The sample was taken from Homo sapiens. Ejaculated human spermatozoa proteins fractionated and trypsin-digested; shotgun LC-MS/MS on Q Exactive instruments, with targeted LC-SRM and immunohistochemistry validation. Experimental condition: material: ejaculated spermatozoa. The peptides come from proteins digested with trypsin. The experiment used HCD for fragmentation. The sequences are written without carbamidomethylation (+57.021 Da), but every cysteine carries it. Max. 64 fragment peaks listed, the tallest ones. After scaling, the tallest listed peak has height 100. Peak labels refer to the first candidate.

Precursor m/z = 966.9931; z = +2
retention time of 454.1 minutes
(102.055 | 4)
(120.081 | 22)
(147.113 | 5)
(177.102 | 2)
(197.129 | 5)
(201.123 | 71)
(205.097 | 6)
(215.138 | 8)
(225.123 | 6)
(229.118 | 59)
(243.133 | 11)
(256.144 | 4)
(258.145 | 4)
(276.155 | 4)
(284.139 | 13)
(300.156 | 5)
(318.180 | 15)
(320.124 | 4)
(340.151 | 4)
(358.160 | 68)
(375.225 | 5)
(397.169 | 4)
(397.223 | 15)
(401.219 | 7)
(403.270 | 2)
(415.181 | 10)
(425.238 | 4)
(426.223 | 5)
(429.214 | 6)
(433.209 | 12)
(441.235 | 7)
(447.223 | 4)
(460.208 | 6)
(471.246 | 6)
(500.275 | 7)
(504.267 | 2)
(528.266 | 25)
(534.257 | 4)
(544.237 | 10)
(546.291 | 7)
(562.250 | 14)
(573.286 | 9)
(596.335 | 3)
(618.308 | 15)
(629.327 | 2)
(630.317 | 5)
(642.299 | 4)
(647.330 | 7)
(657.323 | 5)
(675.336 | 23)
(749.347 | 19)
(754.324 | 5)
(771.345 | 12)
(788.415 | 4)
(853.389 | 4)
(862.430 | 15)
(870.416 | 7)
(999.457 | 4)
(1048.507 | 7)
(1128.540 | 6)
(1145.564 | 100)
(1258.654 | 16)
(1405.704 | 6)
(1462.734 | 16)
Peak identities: E immonium (102.055) | F immonium (120.081) | y1 (147.113) | internal GF-CO (177.102) | a2 (201.123) | internal GF (205.097) | internal IE-CO (215.138) | internal IE-H2O (225.123) | b2 (229.118) | internal IE (243.133) | internal PW-CO (256.144) | y2-H2O (258.145) | y2 (276.155) | internal PW (284.139) | internal EIG (300.156) | internal IGF (318.180) | b3-H2O (340.151) | b3 (358.160) | y3 (375.225) | internal LPW (397.223) | internal EIGF (447.223) | b4 (471.246) | y4 (504.267) | b5 (528.266) | y9++ (573.286) | y5 (618.308) | b6-H2O (657.323) | b6 (675.336) | y6 (749.347) | internal PWLMNE (771.345) | b7 (788.415) | y7 (862.430) | y8 (1048.507) | y9-NH3 (1128.540) | y9 (1145.564) | y10 (1258.654) | y11 (1405.704) | y12 (1462.734)
Sequence: DIEIGFLPWLMNEVEK
Estimated confidence: 0.99
PTMs: none
Chemical formula: C90H137N19O26S
Calculated mass: 1931.9703 Da
Mass error: +0.7 ppm
Protein: Radial spoke head protein 3 homolog (RSPH3, Q86UC2)
Residues: 429-444
Taxon: Homo sapiens
Precursor neutral mass: 1931.972 Da
Stretches of unproven order: D1-I2